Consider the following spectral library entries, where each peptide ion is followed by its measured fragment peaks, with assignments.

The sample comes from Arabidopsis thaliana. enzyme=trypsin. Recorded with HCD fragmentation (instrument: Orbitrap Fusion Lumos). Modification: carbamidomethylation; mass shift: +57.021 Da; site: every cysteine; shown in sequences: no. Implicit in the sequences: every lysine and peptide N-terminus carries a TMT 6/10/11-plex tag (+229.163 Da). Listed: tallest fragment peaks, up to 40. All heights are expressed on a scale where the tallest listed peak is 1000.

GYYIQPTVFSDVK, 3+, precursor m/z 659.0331
433.297[1000],
854.461[592] <b5>,
376.276[582] <y1>,
678.367[580],
841.430[539],
613.319[519] <b3>,
546.382[392],
726.403[372] <b4>,
824.471[369] <y5>,
942.478[316],
230.170[304] <whole tag>,
136.076[296] <imm Y>,
475.345[286] <y2>,
924.466[285],
677.403[273] <y4>,
120.081[250] <imm F>,
178.311[244],
528.334[234],
523.344[205],
565.283[190],
647.429[178],
709.425[175],
734.462[174],
181.097[170],
330.166[163],
590.371[163] <y3>,
462.737[159],
631.381[149],
1170.588[146],
853.373[140],
471.743[138],
823.461[121],
796.350[116],
1034.555[115] <b7-H2O>,
698.439[110],
450.255[109] <b2>,
759.429[108],
909.462[104],
920.528[101],
1121.638[97] <y8>
Match confidence: very likely, 90%

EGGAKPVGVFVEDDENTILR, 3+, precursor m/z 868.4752
1223.641[1000],
451.279[919] <b5(2+)>,
627.384[892] <b9(2+)>,
745.420[860] <y6>,
490.193[826],
230.170[797] <whole tag>,
577.850[754] <b8(2+)>,
700.918[686] <b10(2+)>,
1062.567[619],
930.000[544] <b14(2+)>,
860.445[542] <y7>,
1350.649[532] <y11>,
1702.858[510] <y15>,
1506.741[478] <y13>,
1104.515[456] <y9>,
549.339[452] <b7(2+)>,
973.520[444],
613.387[438],
1044.558[431],
705.376[429],
178.307[418],
175.119[396] <y1>,
1043.554[391],
1203.580[385] <y10>,
535.342[377],
990.528[371],
872.483[369] <b13(2+)>,
1061.564[363],
776.398[343],
814.974[319] <b12(2+)>,
750.453[304] <b11(2+)>,
675.350[298],
359.213[295] <b1>,
994.520[291] <b15(2+)>,
1223.139[287],
972.523[279],
862.469[249] <precursor-H2O(3+)>,
1123.099[247] <y19(2+)>,
233.128[237],
1215.146[235] <b19(2+)>
Match confidence: near certain, 99%

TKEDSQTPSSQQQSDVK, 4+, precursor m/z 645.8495
624.847[1000] <b7(2+)>,
677.404[654] <y4>,
574.323[632] <b6(2+)>,
376.276[604] <y1>,
475.345[523] <y2>,
466.777[404] <b4(2+)>,
615.842[322] <b7-H2O(2+)>,
590.372[311] <y3>,
716.889[298] <b9(2+)>,
610.849[271],
602.836[213],
230.170[212] <whole tag>,
751.400[208] <b10-H2O(2+)>,
805.463[206] <y5>,
560.325[205],
824.435[163] <b11(2+)>,
760.406[158] <b10(2+)>,
707.883[131] <b9-H2O(2+)>,
240.098[128],
815.431[122] <b11-H2O(2+)>,
788.438[120] <y5-NH3>,
1248.685[107] <b7>,
443.326[102],
746.406[100],
768.919[100],
343.255[97],
216.098[96] <internal-SQ>,
510.294[93] <b5(2+)>,
624.345[85],
400.183[78] <internal-PSSQ>,
1147.638[76] <b6>,
178.316[74],
932.546[71] <b4>,
933.525[71] <y6>,
178.305[69],
916.497[67] <y6-NH3>,
458.259[64] <b4-NH3(2+)>,
239.114[64],
518.806[64],
500.348[60]
Match confidence: near certain, 99%

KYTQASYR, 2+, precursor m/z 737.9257
1318.719[1000],
1317.718[914],
729.415[651] <precursor-NH3(2+)>,
230.171[564] <whole tag>,
175.119[376] <y1>,
1316.715[347],
1300.698[244],
569.339[209] <b6(2+)>,
329.239[188],
707.909[173],
525.822[165] <b5(2+)>,
490.304[161] <b4(2+)>,
587.430[148] <b1>,
888.421[132] <y7>,
715.914[114],
659.873[112],
1299.693[112],
631.354[100],
630.852[98],
728.921[97] <precursor-H2O(2+)>,
148.650[96],
1246.679[96],
1245.677[95],
301.244[88],
979.598[85] <b4>,
178.315[84],
1137.667[84] <b6>,
476.306[83],
1273.717[80],
148.640[77],
248.181[76],
720.907[76],
376.277[76],
705.874[75],
560.834[73],
1050.638[71] <b5>,
725.359[70] <y6>,
511.826[67],
651.367[65],
713.368[62]
Match confidence: near certain, 99%